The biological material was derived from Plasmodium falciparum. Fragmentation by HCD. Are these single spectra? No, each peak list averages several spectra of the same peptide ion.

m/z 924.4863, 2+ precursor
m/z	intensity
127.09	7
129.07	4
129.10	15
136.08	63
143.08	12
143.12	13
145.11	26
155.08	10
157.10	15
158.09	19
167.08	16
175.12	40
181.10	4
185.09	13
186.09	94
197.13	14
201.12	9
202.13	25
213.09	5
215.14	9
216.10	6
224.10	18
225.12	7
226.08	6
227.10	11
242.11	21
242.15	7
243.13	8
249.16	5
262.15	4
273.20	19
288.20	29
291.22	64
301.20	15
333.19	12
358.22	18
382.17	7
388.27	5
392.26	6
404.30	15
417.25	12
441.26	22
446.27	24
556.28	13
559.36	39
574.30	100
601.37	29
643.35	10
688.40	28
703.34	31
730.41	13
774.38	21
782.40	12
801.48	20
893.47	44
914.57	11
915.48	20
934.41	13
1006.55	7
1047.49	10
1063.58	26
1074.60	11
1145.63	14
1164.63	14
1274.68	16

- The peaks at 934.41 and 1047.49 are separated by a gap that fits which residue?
  Observed difference: 113.08. Matching residue: leucine or isoleucine (L/I). Residue mass: 113.08.

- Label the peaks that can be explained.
  129.10: int VG-28; 145.11: tag ion; 157.10: int VG; 158.09: y1-17; 175.12: y1; 202.13: b1; 215.14: int IE-28; 225.12: int IE-18; 243.13: int IE; 262.15: y2; 273.20: a2; 301.20: b2; 333.19: y3; 358.22: b3; 441.26: b4-18; 446.27: y4; 556.28: b5-18; 559.36: y5; 574.30: b5; 688.40: y6; 703.34: b6; 774.38: b7; 801.48: y7; 914.57: y8; 915.48: parent-18^2; 934.41: b8; 1047.49: b9; 1074.60: y9; 1145.63: y10; 1274.68: y11

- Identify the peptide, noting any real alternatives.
  (itraq4)-GVGTDEAC(cam)LIEILASR (prob. 0.99)

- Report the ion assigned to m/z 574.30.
  m/z 574.30 is b5: the first 5 residues (GVGTD), charge 1+.

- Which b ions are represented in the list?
  b1, b2, b3, b5, b6, b7, b8 and b9.

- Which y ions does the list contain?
  y1, y2, y3, y4, y5, y6, y7, y8, y9, y10 and y11.